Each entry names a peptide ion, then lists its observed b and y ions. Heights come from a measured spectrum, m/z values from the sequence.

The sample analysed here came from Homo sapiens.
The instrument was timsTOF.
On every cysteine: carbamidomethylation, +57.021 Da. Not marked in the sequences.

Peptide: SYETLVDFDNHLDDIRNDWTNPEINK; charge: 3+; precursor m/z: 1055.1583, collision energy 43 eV
251.103 [97] "b2"
380.145 [28] "b3"
481.193 [65] "b4"
503.282 [56] "y4"
594.277 [65] "b5"
693.345 [100] "b6"
750.384 [57] "y12++"
955.441 [47] "b8"
1047.504 [37] "y17++"
1178.551 [70] "y19++"
1184.511 [57] "b10"
1236.065 [91] "y20++"
1285.599 [34] "y21++"

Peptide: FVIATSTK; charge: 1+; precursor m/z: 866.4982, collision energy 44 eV
247.144 [100] "b2"
335.193 [47] "y3"
360.228 [49] "b3"
431.265 [53] "b4"
436.240 [70] "y4"
507.277 [53] "y5"
532.313 [29] "b5"
619.345 [45] "b6"
620.361 [54] "y6"
720.393 [22] "b7"

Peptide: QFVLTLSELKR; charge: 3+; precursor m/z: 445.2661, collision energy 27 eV
375.203 [51] "b3"
416.298 [52] "y3"
423.756 [58] "y7++"
480.298 [100] "y8++"
529.832 [93] "y9++"
545.341 [37] "y4"
632.373 [42] "y5"
745.457 [40] "y6"
846.504 [49] "y7"
959.588 [15] "y8"

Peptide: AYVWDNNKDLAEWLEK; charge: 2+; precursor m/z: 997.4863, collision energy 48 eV
334.176 [100] "b3"
389.239 [43] "y3"
575.319 [76] "y4"
635.282 [39] "b5"
704.361 [46] "y5"
1359.690 [18] "y11"
1419.654 [26] "b12"